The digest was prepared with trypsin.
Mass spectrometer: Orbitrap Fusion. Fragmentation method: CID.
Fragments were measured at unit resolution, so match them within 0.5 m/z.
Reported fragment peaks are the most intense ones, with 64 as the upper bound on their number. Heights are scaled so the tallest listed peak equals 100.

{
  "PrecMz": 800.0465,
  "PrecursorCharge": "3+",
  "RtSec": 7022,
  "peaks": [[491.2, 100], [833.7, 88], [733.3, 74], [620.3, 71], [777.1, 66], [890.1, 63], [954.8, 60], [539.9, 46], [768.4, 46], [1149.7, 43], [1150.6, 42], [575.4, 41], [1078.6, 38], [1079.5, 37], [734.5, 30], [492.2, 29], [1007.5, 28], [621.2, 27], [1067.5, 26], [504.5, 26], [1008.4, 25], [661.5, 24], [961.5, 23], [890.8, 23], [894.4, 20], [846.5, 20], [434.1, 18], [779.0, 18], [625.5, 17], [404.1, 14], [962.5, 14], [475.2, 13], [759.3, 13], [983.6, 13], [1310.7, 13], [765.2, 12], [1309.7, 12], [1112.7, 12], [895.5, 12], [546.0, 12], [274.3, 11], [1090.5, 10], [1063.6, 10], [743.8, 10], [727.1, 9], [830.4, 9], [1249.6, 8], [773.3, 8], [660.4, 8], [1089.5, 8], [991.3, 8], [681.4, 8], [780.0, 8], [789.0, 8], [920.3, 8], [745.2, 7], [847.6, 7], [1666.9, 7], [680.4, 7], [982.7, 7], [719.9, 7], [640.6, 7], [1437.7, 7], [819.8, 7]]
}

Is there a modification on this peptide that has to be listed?
Yes. The peptide carries the following: a TMT 6/10/11-plex tag on the N-terminus, carbamidomethylation on C9 and carbamidomethylation on C16.

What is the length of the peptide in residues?
Peptide length = 18 residues.

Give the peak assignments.
y2 = 274.3 | y3 = 434.1 | y4 = 491.2 | y5 = 620.3 | y6 = 733.3 | y7 = 846.5 | y8 = 961.5 | y9 = 1089.5 | y10 = 1249.6 | y10(2+) = 625.5 | b4 = 765.2 | b5 = 894.4 | b6 = 1007.5 | b7 = 1078.6 | b7(2+) = 539.9 | b8 = 1149.7 | b8(2+) = 575.4 | b9 = 1309.7 | b10 = 1437.7 | b11(2+) = 777.1 | b12(2+) = 833.7 | b13(2+) = 890.1 | b14(2+) = 954.8 | b17(2+) = 1112.7 | y4 iso1 = 492.2 | y5 iso1 = 621.2 | y6 iso1 = 734.5 | y7 iso1 = 847.6 | b5 iso1 = 895.5 | y8 iso1 = 962.5

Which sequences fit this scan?
(+229.16)-YEQDELAAC(+57.02)QDILEGC(+57.02)VR, probability 99%

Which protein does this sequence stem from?
Tetratricopeptide repeat protein 30A (PAPYR_3012, A0ABQ8UNL4), residues 122 to 139.

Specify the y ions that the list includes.
y2, y3, y4, y5, y6, y7, y8, y9 and y10.